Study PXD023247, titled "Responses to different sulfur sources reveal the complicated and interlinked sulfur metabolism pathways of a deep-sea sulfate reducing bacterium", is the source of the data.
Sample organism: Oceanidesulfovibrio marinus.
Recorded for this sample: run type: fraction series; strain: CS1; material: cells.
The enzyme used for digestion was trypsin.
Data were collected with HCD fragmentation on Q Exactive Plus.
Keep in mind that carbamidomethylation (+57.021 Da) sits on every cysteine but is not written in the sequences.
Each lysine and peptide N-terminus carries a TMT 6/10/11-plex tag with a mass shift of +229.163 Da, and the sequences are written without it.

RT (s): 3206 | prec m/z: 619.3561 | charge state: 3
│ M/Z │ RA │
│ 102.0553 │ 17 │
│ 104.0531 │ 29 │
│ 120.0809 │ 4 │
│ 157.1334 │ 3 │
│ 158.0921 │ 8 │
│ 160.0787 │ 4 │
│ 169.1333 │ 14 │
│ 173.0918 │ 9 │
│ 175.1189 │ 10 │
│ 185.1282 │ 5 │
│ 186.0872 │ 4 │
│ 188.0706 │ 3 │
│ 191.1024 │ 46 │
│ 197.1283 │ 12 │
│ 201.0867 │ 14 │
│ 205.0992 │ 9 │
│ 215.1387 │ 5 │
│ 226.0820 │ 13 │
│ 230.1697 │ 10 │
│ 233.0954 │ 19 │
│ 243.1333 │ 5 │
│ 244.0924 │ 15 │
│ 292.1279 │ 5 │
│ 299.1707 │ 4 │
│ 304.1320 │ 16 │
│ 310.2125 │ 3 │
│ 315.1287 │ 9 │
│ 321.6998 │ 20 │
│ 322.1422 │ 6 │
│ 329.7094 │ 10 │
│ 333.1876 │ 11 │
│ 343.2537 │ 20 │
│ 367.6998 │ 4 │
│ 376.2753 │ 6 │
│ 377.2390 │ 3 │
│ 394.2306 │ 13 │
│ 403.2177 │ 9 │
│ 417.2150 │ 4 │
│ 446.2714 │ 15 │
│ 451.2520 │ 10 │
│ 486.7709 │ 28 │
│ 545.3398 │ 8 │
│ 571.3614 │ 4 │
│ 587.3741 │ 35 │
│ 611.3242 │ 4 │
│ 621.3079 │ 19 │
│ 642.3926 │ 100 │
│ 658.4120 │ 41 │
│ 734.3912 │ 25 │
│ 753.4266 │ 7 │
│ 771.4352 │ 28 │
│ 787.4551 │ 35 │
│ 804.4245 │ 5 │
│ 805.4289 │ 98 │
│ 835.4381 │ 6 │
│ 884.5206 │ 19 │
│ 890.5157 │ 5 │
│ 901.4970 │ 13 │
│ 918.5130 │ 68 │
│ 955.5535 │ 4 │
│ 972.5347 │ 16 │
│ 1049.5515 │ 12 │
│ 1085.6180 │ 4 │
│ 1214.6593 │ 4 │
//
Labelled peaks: 642.3926 = y6; 658.4120 = b4; 787.4551 = b5; 587.3741 = b3; 771.4352 = y7; 343.2537 = b1; 321.6998 = y6^2; 884.5206 = y8; 102.0553 = Imm-E; 972.5347 = b7; 446.2714 = y4; 901.4970 = b6; 333.1876 = y3; 175.1189 = y1; 230.1697 = tag ion; 315.1287 = int(AEN); 158.0921 = y1-NH3; 545.3398 = y5; 753.4266 = y7-H2O; 120.0809 = Imm-F; 955.5535 = y9; 1214.6593 = b9; 1085.6180 = b8; 299.1707 = int(NAL); 310.2125 = int(PVI)
Best hit: LPFAENALEPVISAR
Assignment confidence: 99%
Modified residues: only the fixed ones; Formula: C82[13C]4H139N20[15N]O24; Calculated mass: 1855.0406 Da; Cleavages seen: 12 of 14; Neutral mass: 1855.046 Da; Order not fixed by the main ion series: P2-F3, S13-A14